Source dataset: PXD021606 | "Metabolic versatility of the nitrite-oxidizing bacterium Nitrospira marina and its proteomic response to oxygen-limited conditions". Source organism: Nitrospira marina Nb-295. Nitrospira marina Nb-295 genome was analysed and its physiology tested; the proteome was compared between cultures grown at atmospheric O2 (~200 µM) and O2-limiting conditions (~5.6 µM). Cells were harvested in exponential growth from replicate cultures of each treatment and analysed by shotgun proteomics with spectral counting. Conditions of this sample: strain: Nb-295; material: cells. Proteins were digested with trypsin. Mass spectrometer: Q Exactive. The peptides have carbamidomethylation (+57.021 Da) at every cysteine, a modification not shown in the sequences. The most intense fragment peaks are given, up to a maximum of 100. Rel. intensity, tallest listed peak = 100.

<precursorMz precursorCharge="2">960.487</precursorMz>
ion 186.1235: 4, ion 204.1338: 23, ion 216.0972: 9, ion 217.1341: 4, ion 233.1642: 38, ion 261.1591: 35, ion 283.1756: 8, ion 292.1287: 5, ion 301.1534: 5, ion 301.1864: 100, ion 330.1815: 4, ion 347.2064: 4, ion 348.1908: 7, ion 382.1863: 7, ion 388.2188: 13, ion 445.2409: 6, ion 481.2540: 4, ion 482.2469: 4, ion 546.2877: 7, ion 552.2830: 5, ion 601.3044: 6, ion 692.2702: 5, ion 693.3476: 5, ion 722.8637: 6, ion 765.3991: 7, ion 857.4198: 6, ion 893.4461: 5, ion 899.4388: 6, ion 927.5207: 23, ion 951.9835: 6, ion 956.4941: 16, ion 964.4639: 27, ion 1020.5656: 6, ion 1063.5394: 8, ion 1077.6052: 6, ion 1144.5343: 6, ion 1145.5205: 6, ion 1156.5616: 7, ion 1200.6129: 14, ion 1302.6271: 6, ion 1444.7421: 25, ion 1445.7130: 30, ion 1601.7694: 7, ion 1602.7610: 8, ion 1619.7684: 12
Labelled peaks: none made
Best match: none found
Observed mass: 1918.959 Da